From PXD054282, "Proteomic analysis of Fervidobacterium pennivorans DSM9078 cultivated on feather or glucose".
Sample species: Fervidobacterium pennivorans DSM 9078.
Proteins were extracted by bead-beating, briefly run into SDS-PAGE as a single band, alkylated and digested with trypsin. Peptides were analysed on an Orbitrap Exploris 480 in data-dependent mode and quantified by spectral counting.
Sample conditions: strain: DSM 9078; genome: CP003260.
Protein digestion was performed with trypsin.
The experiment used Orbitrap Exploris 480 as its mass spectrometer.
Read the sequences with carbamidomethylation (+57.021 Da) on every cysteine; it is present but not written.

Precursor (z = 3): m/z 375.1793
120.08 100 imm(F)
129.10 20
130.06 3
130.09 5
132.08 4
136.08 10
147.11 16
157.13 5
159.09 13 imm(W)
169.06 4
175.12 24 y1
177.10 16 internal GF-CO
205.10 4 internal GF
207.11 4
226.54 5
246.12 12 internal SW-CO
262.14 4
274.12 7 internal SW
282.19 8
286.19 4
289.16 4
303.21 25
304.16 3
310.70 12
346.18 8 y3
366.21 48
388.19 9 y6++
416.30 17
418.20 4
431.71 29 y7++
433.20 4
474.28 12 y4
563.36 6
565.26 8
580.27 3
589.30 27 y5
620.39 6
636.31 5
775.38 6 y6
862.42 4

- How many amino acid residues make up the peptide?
  It has 10 residues.

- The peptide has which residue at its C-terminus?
  Arginine, symbol R.

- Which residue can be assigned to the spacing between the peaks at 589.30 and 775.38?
  The residue matching the gap of 186.08 is tryptophan (W), residue mass 186.08.

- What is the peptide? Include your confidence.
  GGFSWDKNGR (99%)

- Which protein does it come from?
  ABC-type dipeptide transport system, periplasmic component (Ferpe_1837, H9UEE5), residues 384 to 393.

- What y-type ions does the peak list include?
  y1, y3, y4, y5, y6 and y7.

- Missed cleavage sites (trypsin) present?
  1 missed, following K7.

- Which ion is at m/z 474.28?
  That's y4 at m/z 474.28, in other words the last 4 residues (KNGR), charge 1+.